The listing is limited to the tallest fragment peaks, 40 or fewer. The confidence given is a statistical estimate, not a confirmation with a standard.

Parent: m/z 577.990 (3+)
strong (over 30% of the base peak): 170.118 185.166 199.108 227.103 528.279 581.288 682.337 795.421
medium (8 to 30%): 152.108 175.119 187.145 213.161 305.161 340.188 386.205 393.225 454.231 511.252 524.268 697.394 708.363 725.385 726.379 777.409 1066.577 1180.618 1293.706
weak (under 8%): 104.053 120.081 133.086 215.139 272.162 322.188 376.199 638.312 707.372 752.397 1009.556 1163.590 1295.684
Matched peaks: 175.119 y1; 322.188 y2; 393.225 y3; 524.268 y4; 581.288 y5; 682.337 y6; 795.421 y7; 1009.556 y8; 1066.577 y9; 1180.618 y10; 1293.706 y11; 213.161 b2; 305.161 y2-NH3; 376.199 y3-NH3; 777.409 y7-H2O; 1163.590 y10-NH3; 185.166 a2; 187.145 LT-CO internal; 199.108 PE-CO internal; 215.139 LT internal; 227.103 PE internal; 272.162 GK(hib) internal; 340.188 IPE internal; 386.205 NGK(hib) internal; 454.231 PELN internal; 511.252 PELNG internal; 725.385 PELNGK(hib) internal; 104.053 imm(M); 120.081 imm(F)
Proposed sequence: VIPELNGK(hib)LTGMAFR (0.90)
Modifications: hydroxyisobutyrylation on K8
Elemental formula: C78H130N20O22S
Monoisotopic mass: 1730.9389 Da
Backbone bonds with an ion: 12 of 14
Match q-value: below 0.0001
Measured neutral mass: 1730.948 Da

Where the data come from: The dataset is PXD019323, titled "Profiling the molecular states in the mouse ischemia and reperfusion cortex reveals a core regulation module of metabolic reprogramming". The specimen is from Mus musculus. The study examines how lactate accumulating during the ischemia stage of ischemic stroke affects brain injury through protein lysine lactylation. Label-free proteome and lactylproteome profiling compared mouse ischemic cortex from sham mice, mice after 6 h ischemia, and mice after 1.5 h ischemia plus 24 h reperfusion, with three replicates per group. The protease used was trypsin. Spectra from Q Exactive Plus, fragmentation method HCD.